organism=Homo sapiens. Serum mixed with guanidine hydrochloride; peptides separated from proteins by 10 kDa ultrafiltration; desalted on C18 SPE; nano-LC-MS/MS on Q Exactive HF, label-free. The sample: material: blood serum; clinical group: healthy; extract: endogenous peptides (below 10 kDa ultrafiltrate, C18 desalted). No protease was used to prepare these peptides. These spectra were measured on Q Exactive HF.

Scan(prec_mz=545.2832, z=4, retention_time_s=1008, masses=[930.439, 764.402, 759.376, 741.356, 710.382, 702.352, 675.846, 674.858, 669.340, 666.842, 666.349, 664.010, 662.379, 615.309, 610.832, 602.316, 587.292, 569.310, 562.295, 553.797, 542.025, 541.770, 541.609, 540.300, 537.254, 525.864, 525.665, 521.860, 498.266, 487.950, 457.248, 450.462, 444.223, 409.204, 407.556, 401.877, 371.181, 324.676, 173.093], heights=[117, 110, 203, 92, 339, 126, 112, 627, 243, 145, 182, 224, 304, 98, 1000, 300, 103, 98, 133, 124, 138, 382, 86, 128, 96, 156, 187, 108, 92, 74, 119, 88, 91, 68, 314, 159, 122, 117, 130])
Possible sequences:
1) TASRGASQAGAPQGRVPEARPN (prob. 90%)
Modified residues: none | Formula: C88H148N34O31 | Matched intensity: 58% | Cleavages seen: 8 of 21 | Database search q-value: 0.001 | Source protein: Gelsolin (GSN, P06396) | Protein positions: 29-50 | Measured neutral mass: 2177.104 Da | Residues whose order the peaks leave open: T1-A2, S3-Q8, G14-E18, A19-N22
Identified fragments:
* 610.83 = y(11)++
* 674.86 = y(13)++
* 710.38 = y(14)++
* 407.56 = y(11)+++
* 602.32 = y(11)-NH3++
* 669.34 = y(20)+++
* 759.38 = b(8)
* 666.35 = y(13)-NH3++
* 562.30 = y(10)++
* 173.09 = b(2)
* 553.80 = y(10)-NH3++
* 371.18 = b(8)-H2O++
* 457.25 = y(4)
* 764.40 = y(7)-H2O
* 741.36 = b(8)-H2O
* 498.27 = y(9)++
* 444.22 = b(10)++